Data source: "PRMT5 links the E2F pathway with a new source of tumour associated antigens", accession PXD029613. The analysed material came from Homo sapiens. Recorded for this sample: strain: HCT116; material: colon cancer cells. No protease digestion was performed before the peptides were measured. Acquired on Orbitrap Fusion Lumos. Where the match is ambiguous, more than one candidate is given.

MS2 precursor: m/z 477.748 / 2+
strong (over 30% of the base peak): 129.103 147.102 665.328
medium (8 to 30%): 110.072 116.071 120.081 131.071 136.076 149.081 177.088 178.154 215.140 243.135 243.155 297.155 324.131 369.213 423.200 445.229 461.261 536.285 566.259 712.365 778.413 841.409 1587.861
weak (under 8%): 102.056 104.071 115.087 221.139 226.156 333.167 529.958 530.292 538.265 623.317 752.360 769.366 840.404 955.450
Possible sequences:
1. LEADHVISA - 99%
Chemical formula: C41H67N11O15 | Explained intensity: 34% | Protein: Protoporphyrinogen oxidase (PPOX, P50336) | Organism: Homo sapiens | Precursor neutral mass: 953.481 Da | Order taken from the database: A3-H5, S8-A9
Peak identities: 177.088 (y2+ +SA), 712.365 (y7+), 841.409 (y8+ +E), 243.135 (b2+ +LE), 566.259 (b5+ +ADH), 665.328 (b6+ +V), 333.167 (b6++), 778.413 (b7+ +I), 623.317 (y6-H2O+), 215.140 (a2+), 538.265 (a5+), 324.131 (int(ADH)), 423.200 (int(ADHV)), 102.056 (imm E), 110.072 (imm H)